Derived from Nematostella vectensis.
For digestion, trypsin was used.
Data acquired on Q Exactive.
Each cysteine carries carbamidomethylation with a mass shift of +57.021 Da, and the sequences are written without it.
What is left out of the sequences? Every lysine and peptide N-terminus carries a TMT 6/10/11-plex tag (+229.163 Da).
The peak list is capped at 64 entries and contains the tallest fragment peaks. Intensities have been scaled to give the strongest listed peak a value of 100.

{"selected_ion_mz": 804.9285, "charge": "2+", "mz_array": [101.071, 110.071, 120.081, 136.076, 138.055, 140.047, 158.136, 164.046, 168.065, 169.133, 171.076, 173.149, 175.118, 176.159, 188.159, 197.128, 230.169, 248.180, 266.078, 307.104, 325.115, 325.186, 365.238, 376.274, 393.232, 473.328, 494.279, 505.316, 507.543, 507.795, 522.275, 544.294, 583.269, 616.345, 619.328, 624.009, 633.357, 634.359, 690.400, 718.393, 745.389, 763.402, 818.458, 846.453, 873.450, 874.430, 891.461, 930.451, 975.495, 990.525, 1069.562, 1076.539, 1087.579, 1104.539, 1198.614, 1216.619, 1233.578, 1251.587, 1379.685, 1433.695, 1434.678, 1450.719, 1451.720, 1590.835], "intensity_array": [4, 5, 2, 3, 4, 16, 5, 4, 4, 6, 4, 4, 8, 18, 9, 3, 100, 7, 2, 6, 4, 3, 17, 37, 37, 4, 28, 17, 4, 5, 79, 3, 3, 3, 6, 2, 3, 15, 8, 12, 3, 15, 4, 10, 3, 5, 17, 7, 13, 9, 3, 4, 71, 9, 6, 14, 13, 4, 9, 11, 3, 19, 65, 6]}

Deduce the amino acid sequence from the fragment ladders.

The 2+ precursor at m/z 804.9285 corresponds to a neutral mass of 1607.842 Da.

y ladder from the C-terminus, baseline water + proton = 19.018:
y1 376.274: +357.256 = K(+229.16)
y2 505.316: +129.042 = E
y3 634.359: +129.043 = E
y4 763.402: +129.043 = E
y5 891.461: +128.059 = Q
y6 990.525: +99.064 = V
y7 1087.579: +97.054 = P
y8 1216.619: +129.040 = E
Gap from the last y ion to MH+: 392.23 = Y with the terminal +229.16

b ions in order from the N-terminus, measured from a proton (1.007):
b1 393.232: +392.225 = Y with the terminal +229.16
b2 522.275: +129.043 = E
b3 619.328: +97.053 = P
b4 718.393: +99.065 = V
b5 846.453: +128.060 = Q
b6 975.495: +129.042 = E
b7 1104.539: +129.044 = E
b8 1233.578: +129.039 = E
Beyond the last b ion, up to the whole peptide (MH+, less water): 357.26 = K(+229.16)

Matched to YEPVQEEEK, 1607.845 Da calc.

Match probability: 99%
Identified fragments:
101.071: immonium Q
136.076: immonium Y
169.133: int PV-CO
197.128: int PV
230.169: tag ion
325.186: int PVQ
365.238: a1
376.274: y1
393.232: b1
494.279: a2
505.316: y2
522.275: b2
544.294: y7^2
583.269: int PVQEE
616.345: y3-H2O
619.328: b3
634.359: y3
690.400: a4
718.393: b4
745.389: y4-H2O
763.402: y4
818.458: a5
846.453: b5
873.450: y5-H2O
874.430: y5-NH3
891.461: y5
975.495: b6
990.525: y6
1069.562: y7-H2O
1076.539: a7
1087.579: y7
1104.539: b7
1198.614: y8-H2O
1216.619: y8
1233.578: b8